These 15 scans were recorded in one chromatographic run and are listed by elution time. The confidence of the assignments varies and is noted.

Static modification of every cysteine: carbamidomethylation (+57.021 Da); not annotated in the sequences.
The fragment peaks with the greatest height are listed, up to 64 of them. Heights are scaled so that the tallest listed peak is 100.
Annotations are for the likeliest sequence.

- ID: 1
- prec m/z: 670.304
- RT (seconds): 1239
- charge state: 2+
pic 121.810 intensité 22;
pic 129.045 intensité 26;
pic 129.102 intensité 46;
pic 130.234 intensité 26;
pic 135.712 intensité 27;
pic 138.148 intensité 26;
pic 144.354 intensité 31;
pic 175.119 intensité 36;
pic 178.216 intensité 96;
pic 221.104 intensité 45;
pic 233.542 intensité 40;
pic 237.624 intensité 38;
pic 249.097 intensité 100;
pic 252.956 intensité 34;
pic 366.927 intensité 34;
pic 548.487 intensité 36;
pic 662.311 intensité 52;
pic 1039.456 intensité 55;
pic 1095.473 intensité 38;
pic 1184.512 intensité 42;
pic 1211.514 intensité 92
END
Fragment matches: no ion series assigned
Likeliest peptide: none found

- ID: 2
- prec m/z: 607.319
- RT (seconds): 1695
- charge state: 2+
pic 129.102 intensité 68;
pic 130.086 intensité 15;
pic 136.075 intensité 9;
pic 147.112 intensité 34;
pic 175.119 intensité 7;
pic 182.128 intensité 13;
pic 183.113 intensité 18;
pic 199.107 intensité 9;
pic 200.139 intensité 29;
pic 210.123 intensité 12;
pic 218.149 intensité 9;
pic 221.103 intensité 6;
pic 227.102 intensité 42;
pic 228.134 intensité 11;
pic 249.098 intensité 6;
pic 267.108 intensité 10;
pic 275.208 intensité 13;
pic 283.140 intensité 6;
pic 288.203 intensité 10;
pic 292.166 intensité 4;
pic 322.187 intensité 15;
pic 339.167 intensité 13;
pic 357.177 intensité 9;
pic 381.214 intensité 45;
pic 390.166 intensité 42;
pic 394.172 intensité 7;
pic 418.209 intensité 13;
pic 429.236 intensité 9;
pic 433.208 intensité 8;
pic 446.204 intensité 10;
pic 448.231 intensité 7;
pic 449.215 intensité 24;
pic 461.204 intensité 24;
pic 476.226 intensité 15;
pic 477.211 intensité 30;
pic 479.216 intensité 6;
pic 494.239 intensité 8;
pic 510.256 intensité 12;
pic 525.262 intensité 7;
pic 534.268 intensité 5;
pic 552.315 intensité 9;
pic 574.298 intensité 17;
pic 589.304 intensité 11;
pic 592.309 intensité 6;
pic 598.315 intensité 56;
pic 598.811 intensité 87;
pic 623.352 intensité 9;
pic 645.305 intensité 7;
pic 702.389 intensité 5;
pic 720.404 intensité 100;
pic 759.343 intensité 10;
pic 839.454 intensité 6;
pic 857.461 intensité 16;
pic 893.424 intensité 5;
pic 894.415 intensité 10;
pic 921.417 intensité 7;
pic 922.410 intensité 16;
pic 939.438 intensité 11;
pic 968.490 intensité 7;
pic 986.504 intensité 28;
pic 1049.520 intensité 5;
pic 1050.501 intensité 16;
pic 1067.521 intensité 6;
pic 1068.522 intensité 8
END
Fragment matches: 598.811 prec-NH3++, 129.102 y1-H2O+, 598.315 prec-H2O++, 381.214 y4-NH3+, 147.112 y1+, 1050.501 b13-NH3+, 130.086 y1-NH3+, 552.315 y6+, 1068.522 b13+ M+1, 645.305 b8-NH3+, 283.140 b4+, 1067.521 b13+, 534.268 internal PGPQGP, 1049.520 b13-H2O+
Likeliest peptide: GAPGPQGPPGPPGK
Reliability: 35%
Runners-up: anything else, 65%

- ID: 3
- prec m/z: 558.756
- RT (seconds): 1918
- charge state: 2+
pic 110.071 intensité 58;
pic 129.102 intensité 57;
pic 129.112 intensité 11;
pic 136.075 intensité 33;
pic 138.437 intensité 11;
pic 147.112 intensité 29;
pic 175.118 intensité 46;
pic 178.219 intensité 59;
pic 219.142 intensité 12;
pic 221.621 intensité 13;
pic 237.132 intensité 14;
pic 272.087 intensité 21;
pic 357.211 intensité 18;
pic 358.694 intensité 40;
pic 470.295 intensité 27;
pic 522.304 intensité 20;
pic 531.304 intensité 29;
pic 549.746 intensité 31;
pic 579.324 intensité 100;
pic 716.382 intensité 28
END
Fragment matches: no ion series assigned
Likeliest peptide: no confident match

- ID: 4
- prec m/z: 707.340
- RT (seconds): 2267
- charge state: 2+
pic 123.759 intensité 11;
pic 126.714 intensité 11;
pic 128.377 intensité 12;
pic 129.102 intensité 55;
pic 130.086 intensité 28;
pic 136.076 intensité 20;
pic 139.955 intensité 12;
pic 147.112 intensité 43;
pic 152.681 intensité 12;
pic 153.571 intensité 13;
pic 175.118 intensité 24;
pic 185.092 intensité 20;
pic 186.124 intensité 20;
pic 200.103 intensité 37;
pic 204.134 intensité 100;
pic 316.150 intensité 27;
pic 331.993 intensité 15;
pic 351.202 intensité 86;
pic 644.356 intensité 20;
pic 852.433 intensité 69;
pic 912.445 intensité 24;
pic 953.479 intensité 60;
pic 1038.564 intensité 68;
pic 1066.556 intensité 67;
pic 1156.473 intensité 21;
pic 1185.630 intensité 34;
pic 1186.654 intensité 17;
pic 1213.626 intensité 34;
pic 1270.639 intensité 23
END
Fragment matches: no ion series assigned
Likeliest peptide: no reliable match

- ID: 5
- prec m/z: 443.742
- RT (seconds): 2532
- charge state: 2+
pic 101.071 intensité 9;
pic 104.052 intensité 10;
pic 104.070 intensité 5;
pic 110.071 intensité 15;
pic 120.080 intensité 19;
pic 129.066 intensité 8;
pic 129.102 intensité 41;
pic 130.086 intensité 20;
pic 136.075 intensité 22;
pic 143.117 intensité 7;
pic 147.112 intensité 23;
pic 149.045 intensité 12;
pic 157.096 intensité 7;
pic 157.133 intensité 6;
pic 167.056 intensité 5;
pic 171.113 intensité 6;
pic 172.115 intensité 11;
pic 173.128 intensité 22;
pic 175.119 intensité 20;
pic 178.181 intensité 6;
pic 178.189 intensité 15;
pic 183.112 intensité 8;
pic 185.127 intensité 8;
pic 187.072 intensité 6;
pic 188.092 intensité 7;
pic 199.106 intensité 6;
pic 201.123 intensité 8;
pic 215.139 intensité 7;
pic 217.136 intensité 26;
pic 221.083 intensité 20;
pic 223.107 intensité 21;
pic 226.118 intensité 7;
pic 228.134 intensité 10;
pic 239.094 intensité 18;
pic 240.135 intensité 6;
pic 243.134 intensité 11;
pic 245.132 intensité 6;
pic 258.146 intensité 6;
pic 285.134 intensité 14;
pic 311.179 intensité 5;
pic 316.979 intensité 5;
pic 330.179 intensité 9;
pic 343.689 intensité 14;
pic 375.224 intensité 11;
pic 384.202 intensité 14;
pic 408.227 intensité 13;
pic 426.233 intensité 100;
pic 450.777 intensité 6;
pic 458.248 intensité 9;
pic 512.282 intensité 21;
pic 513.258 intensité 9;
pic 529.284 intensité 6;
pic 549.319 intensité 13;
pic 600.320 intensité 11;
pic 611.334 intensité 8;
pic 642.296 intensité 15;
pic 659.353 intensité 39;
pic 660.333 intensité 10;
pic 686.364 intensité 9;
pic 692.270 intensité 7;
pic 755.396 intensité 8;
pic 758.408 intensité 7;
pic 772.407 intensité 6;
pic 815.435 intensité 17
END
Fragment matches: no ion series assigned
Likeliest peptide: no confident match

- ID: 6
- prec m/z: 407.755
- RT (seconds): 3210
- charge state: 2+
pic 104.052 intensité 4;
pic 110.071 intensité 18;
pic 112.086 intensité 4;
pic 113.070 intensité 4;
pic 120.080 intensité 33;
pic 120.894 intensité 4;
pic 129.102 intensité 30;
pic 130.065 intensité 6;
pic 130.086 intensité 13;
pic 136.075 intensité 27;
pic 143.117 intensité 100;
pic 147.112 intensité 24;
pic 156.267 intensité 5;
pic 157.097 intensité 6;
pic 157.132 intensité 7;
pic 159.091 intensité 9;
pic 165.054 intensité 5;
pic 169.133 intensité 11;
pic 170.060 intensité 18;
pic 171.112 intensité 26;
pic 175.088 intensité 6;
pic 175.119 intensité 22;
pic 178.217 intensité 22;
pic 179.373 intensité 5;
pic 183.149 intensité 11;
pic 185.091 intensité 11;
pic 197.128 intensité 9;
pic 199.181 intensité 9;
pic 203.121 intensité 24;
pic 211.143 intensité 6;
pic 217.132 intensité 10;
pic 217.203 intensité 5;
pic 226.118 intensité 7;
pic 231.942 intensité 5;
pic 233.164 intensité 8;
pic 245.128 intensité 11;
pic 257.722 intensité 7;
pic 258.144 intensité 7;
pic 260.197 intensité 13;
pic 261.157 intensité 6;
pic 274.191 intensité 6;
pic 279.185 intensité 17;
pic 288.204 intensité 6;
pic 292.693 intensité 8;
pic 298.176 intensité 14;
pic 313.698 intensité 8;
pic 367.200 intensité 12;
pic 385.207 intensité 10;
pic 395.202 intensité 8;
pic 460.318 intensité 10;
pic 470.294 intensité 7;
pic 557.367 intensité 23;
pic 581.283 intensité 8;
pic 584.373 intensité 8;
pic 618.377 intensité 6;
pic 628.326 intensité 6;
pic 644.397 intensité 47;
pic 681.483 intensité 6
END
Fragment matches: 143.117 a2+, 644.397 y6+, 129.102 y1-H2O+, 171.112 b2+, 147.112 y1+, 557.367 y5+, 279.185 y5++, 298.176 internal LSP, 130.086 y1-NH3+, 260.197 y2+, 460.318 y4+, 385.207 internal LSPS, 313.698 y6-H2O++, 258.144 b3+
Likeliest peptide: GLSPSLLK
Reliability: 70%
Runners-up: anything else, 30%

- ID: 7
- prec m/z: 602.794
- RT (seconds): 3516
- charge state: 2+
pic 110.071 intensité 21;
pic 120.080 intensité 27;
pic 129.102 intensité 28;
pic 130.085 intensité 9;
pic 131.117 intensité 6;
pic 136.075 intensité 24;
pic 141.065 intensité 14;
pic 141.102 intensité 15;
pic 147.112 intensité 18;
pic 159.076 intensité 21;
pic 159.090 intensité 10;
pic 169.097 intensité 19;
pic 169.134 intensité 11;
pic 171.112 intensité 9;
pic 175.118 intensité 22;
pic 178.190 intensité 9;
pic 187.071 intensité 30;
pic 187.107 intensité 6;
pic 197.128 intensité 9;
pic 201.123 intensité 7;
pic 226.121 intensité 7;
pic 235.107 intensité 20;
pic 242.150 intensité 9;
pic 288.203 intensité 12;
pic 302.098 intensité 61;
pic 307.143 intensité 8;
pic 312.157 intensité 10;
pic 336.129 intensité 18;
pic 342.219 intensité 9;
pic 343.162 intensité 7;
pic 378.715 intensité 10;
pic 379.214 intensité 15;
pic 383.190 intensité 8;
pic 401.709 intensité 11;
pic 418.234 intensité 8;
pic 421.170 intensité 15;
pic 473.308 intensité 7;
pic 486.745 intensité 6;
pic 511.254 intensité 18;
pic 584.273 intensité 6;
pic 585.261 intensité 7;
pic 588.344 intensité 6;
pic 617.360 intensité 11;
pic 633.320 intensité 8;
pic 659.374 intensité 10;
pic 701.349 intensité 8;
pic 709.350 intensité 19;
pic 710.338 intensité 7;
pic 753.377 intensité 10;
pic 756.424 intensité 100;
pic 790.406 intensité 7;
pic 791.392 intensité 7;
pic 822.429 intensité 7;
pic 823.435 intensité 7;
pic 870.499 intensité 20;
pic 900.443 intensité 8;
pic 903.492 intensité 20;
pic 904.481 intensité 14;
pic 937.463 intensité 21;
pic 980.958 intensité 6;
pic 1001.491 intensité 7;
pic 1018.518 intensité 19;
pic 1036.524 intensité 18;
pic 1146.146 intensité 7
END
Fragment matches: no ion series assigned
Likeliest peptide: no reliable match

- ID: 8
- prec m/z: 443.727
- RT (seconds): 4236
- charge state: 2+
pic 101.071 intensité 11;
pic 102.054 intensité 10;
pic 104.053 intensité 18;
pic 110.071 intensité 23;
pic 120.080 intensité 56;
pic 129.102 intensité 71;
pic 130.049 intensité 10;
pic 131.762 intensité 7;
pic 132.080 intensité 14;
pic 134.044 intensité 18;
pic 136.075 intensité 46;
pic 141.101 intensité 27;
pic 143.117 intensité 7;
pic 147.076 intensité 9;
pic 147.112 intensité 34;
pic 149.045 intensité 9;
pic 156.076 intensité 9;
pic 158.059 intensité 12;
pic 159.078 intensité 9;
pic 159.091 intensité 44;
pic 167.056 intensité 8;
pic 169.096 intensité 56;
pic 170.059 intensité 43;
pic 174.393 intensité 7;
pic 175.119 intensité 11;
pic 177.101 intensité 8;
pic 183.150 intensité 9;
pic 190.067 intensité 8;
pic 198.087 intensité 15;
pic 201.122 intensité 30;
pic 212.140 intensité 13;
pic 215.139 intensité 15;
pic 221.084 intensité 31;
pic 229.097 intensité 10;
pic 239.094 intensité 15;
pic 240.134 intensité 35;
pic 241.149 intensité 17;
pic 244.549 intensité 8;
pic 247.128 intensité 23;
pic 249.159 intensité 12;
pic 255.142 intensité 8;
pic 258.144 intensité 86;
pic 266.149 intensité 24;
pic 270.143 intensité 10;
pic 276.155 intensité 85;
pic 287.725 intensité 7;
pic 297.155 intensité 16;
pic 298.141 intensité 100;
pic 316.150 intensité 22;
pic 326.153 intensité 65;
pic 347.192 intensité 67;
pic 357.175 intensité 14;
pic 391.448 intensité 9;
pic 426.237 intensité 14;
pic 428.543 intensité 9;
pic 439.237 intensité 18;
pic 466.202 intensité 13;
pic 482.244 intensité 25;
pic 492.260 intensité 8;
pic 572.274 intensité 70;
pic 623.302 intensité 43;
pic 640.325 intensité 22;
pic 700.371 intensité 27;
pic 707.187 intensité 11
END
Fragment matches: no ion series assigned
Likeliest peptide: no peptide assigned

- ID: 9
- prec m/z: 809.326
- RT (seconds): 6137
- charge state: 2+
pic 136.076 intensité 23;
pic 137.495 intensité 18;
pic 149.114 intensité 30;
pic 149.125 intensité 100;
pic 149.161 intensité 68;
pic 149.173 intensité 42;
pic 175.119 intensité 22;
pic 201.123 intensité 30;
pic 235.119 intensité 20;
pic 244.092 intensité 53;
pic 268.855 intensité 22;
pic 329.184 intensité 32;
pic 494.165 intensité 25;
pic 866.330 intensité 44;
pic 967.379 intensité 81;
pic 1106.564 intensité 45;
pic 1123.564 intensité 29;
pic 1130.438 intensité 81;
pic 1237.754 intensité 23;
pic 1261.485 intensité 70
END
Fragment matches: no ion series assigned
Likeliest peptide: no reliable match

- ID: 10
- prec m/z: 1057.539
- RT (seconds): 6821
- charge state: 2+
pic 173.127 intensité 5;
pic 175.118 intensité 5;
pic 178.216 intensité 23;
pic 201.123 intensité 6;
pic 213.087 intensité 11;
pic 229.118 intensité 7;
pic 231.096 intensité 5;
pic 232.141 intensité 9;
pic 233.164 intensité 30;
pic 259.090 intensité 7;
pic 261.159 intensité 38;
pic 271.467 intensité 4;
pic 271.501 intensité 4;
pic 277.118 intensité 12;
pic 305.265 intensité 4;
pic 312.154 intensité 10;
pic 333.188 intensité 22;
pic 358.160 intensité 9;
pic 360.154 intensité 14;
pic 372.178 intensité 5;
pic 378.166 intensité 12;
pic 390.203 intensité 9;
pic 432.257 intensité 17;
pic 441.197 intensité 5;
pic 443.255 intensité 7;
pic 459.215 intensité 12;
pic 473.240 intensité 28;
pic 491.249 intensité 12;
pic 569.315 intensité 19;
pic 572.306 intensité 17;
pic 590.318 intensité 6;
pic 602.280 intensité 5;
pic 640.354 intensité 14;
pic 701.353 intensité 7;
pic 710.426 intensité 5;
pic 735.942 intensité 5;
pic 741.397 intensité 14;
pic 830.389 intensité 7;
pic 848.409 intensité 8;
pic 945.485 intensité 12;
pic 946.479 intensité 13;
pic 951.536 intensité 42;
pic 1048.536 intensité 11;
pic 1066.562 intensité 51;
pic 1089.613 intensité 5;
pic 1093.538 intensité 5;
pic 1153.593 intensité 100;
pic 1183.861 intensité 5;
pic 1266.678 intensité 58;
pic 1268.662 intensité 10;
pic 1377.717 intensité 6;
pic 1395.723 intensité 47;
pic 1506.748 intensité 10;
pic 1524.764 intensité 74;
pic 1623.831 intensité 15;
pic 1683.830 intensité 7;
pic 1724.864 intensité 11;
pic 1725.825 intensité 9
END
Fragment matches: no ion series assigned
Likeliest peptide: unidentified

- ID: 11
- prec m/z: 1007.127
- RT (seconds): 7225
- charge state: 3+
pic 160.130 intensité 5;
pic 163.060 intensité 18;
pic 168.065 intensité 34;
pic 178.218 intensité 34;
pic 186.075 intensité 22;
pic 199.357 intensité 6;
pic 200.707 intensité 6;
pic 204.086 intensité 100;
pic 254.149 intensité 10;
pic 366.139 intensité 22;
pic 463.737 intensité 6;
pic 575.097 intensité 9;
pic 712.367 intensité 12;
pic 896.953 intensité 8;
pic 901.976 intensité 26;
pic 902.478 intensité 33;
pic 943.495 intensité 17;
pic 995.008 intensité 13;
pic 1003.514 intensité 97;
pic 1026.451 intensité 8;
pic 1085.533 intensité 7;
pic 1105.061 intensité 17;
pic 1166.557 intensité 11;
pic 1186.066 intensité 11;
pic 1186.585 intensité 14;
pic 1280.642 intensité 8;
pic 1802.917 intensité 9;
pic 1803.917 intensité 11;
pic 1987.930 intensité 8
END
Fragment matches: no ion series assigned
Likeliest peptide: unknown

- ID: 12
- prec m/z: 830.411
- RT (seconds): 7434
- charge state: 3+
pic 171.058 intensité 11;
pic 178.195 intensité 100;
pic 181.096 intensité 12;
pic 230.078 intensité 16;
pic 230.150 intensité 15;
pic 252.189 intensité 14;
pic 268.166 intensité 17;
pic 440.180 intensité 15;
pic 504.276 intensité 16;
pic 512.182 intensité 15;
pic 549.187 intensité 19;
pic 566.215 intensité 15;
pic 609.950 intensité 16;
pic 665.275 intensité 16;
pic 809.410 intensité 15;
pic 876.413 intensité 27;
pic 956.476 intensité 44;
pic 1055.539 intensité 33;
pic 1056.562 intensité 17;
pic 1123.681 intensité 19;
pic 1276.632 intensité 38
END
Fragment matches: no ion series assigned
Likeliest peptide: no confident match

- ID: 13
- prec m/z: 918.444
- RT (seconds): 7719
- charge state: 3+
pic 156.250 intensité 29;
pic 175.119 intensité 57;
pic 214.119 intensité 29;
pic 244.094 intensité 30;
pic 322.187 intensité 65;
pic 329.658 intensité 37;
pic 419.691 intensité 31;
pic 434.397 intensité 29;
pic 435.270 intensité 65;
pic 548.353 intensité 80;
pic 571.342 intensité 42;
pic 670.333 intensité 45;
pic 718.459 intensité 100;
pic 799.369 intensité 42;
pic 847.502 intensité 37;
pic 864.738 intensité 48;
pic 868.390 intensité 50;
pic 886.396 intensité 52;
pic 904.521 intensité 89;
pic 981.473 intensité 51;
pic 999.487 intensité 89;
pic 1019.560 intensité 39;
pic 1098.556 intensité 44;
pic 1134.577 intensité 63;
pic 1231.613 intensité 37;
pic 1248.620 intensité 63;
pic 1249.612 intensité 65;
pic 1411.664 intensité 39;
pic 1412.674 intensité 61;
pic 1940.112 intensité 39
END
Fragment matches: no ion series assigned
Likeliest peptide: no confident match

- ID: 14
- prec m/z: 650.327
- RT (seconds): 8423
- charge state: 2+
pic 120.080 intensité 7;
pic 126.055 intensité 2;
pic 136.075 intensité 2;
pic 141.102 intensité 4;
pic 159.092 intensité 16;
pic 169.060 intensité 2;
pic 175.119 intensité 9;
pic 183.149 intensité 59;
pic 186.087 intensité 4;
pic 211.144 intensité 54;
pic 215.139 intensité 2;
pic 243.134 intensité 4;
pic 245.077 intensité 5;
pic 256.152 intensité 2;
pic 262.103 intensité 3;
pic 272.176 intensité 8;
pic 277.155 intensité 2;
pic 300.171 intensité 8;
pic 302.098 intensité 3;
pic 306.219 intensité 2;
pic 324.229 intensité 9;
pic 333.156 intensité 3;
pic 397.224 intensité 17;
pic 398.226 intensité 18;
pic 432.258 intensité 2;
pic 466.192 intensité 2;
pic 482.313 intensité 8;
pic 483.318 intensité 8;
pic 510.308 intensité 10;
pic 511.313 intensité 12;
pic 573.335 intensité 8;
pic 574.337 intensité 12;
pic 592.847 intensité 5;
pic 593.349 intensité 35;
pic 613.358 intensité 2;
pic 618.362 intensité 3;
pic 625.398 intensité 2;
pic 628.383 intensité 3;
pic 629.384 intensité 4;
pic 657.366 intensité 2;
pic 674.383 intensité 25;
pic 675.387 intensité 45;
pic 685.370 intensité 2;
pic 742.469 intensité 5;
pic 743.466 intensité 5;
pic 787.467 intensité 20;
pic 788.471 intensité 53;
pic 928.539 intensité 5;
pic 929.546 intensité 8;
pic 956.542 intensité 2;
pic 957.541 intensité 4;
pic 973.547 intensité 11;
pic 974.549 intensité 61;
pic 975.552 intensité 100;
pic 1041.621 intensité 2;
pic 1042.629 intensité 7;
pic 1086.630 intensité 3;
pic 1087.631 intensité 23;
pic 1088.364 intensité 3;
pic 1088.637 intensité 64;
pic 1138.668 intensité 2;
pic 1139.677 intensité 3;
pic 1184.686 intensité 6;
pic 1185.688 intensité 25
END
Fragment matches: no ion series assigned
Likeliest peptide: not identified

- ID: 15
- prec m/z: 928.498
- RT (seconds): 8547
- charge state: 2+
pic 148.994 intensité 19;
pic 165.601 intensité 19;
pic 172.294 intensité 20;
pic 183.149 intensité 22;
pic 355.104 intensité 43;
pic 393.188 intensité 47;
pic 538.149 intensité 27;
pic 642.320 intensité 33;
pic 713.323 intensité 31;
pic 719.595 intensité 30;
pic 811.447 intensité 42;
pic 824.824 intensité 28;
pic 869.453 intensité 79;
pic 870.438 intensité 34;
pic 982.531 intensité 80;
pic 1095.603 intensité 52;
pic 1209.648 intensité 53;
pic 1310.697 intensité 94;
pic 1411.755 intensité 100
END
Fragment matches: no ion series assigned
Likeliest peptide: no reliable match

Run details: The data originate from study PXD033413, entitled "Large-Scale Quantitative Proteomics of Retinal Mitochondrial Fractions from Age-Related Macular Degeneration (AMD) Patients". Sample source (organism): Homo sapiens. Sample details: material: retinal pigment epithelium, organelle-enriched fraction; clinical group: early AMD (Minnesota Grading System stage 2). Peptides were produced with trypsin as the protease. MS instrument: Orbitrap Fusion Lumos.